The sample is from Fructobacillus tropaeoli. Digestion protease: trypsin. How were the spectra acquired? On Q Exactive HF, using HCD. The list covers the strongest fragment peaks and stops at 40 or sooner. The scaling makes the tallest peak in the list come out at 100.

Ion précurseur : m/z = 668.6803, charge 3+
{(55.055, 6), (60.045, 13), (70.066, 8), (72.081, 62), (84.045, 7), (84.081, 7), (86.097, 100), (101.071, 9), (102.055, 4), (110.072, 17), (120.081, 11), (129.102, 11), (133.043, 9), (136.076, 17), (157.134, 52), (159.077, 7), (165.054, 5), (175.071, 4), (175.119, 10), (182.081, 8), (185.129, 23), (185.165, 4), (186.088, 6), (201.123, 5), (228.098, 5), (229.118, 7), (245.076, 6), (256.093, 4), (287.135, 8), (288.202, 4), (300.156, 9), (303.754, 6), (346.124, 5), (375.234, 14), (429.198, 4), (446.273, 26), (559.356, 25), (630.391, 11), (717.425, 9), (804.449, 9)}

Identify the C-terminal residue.
Arginine, R.

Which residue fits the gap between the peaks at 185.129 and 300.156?
They sit 115.027 apart, and that matches aspartate (D) (residue mass 115.027).

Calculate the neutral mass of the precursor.
It is 2003.019 Da, since (m/z − 1.00728) × 3 gives that value.

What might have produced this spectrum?
AIDETGQVLDSASSALASLR, 99%

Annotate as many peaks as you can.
[(175.119, "y_1+"), (288.202, "y_2+"), (375.234, "y_3+"), (446.273, "y_4+"), (559.356, "y_5+"), (630.391, "y_6+"), (717.425, "y_7+"), (804.449, "y_8+"), (185.129, "b_2+"), (300.156, "b_3+"), (429.198, "b_4+"), (157.134, "a_2+"), (159.077, "TG internal"), (175.071, "SS internal"), (186.088, "GQ internal"), (201.123, "SL internal"), (229.118, "ID internal"), (245.076, "DE internal"), (287.135, "TGQ internal"), (346.124, "DET internal"), (60.045, "imm. S"), (72.081, "imm. V"), (84.045, "imm. E-H2O"), (86.097, "imm. L/I"), (101.071, "imm. Q"), (102.055, "imm. E")]

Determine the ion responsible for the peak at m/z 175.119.
m/z 175.119 is assigned as y_1+, that is, the last residue (R), charge 1+.